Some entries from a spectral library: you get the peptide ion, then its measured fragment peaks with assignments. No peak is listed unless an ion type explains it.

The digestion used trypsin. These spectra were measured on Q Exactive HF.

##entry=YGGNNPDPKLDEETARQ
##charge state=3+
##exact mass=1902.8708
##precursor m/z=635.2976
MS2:
<130.051, 5> "y1-NH3"
<136.076, 100> "Imm-Y"
<147.076, 6> "y1"
<172.072, 4> "int(GN)"
<185.092, 5> "int(PD-CO)"
<193.098, 8> "a2"
<212.103, 5> "int(NP)"
<213.087, 10> "int(PD)"
<221.090, 14> "b2"
<226.155, 31> "int(PK)"
<229.094, 9> "int(NN)"
<278.114, 7> "b3"
<329.193, 4> "int(TAR)"
<339.240, 9> "int(PKL)"
<343.136, 5> "int(GGNN)"
<374.212, 6> "y3"
<392.161, 4> "b4"
<454.265, 9> "int(DPKL)"
<475.262, 15> "y4"
<489.174, 4> "b5-NH3"
<506.201, 4> "b5"
<545.280, 5> "y9++"
<593.806, 17> "y10++"
<604.309, 14> "y5"
<699.848, 4> "y12++"
<733.346, 20> "y6"
<848.375, 29> "y7"
<961.458, 35> "y8"
<1089.553, 3> "y9"
<1186.602, 21> "y10"
//
Probability correct: 99%

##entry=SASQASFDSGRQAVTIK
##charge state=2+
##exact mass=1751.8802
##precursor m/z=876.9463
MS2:
<120.081, 17> "Imm-F"
<129.102, 100> "y1-H2O"
<129.112, 13> "Imm-R"
<130.087, 32> "y1-NH3"
<131.082, 43> "a2"
<147.112, 54> "y1"
<159.076, 61> "b2"
<198.088, 11> "int(SQ-H2O)"
<200.103, 15> "int(QA)"
<216.097, 61> "int(SQ)"
<246.108, 10> "b3"
<260.197, 25> "y2"
<287.134, 19> "int(ASQ)"
<356.159, 27> "b4-H2O"
<361.245, 35> "y3"
<374.167, 19> "b4"
<427.198, 13> "b5-H2O"
<445.203, 17> "b5"
<959.559, 41> "y9"
<1074.591, 14> "y10"
<1308.678, 46> "y12"
<1392.636, 12> "b14"
//
Probability correct: 99%

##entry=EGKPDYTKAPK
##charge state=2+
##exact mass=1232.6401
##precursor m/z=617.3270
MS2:
<129.102, 100> "y1-H2O"
<130.087, 4> "y1-NH3"
<136.075, 2> "Imm-Y"
<147.113, 10> "y1"
<169.059, 2> "b2-H2O"
<226.156, 8> "y2-H2O"
<244.166, 24> "y2"
<283.176, 1> "int(GKP)"
<297.156, 3> "b3-H2O"
<297.191, 2> "y3-H2O"
<315.203, 5> "y3"
<376.151, 8> "int(PDY)"
<393.214, 2> "int(YTK)"
<394.208, 2> "b4-H2O"
<443.295, 3> "y4"
<464.250, 4> "int(YTKA)"
<477.198, 6> "int(PDYT)"
<544.345, 2> "y5"
<605.293, 4> "int(PDYTK)"
<676.327, 16> "int(PDYTKA)"
<707.405, 4> "y6"
<773.355, 2> "b7-H2O"
<822.429, 3> "y7"
<919.486, 20> "y8"
<972.470, 3> "b9-H2O"
//
Probability correct: 99%